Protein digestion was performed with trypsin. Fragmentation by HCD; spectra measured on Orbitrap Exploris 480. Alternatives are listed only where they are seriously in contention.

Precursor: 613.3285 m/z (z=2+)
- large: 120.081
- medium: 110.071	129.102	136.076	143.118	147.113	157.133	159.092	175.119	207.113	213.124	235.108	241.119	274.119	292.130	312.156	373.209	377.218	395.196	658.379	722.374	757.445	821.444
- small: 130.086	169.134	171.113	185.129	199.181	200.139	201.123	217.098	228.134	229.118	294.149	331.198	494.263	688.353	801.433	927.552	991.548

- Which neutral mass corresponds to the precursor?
  The value is 1224.642 Da, the product of (m/z − 1.00728) and 2.

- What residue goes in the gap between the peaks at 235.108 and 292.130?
  Between the peaks lies a gap of 57.022, matching glycine (G), for which the residue mass is 57.021.

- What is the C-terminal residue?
  Lysine, i.e. K.

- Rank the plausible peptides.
  * FSGIVDLVTM(ox)K, probability 99%

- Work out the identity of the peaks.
  y1 at 147.11; y2 at 294.15; y3 at 395.20; y4 at 494.26; y6 at 722.37; y7 at 821.44; y9 at 991.55; b2 at 235.11; b3 at 292.13; y1-H2O at 129.10; y1-NH3 at 130.09; y3-CH4SO at 331.20; y6-CH4SO at 658.38; y7-CH4SO at 757.45; y9-CH4SO at 927.55; b2-H2O at 217.10; b3-H2O at 274.12; a2 at 207.11; int GI-CO at 143.12; int GI at 171.11; int VT at 201.12; int DL at 229.12; imm F at 120.08

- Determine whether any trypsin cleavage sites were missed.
  Zero missed sites.

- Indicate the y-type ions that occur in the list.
  y1, y2, y3, y4, y6, y7 and y9.

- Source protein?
  Elongation factor G (fusA, A0A857DG05), residues 172 to 182.